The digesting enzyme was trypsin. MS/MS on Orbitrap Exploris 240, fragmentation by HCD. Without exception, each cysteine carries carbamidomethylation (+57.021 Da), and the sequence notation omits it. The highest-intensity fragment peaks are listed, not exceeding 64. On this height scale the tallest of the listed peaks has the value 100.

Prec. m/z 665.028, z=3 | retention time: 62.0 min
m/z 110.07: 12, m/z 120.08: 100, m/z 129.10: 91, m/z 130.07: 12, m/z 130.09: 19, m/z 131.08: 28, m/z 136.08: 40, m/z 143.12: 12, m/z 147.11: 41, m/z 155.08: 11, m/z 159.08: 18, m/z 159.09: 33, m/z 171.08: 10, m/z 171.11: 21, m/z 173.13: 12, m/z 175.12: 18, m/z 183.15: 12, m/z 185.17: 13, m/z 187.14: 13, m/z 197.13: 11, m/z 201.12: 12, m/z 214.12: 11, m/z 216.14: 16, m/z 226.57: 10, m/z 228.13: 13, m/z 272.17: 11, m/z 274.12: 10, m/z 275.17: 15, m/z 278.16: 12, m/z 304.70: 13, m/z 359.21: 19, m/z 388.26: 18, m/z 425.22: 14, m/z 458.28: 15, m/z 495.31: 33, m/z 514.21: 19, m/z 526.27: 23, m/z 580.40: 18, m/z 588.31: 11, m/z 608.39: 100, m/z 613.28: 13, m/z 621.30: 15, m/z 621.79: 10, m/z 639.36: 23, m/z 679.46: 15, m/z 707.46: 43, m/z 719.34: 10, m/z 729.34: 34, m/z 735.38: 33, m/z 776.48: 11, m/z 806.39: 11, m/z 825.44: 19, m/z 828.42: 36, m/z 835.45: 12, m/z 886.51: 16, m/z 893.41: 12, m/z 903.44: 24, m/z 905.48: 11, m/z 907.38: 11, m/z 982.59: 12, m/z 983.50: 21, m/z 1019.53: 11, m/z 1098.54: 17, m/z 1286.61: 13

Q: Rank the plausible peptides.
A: RPAVALVSTN(deam)GTWITFMK, probability 99%

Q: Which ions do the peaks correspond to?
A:
imm. F: 120.08
b6: 608.39
y1-H2O: 129.10
b7: 707.46
y1: 147.11
imm. W: 159.09
b5: 495.31
y5: 639.36
y4: 526.27
y8: 983.50
y6: 825.44
y1-NH3: 130.09
a6: 580.40
y9: 1098.54
a7: 679.46
y3: 425.22
b6 2+: 304.70
y11: 1286.61
y2: 278.16
b8-H2O: 776.48

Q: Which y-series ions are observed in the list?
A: y1, y2, y3, y4, y5, y6, y8, y9 and y11.

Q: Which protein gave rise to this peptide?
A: Protein YCF54, chloroplastic (YCF54, Q9LVM3), residues 134 to 151 (shared; other genes: 1).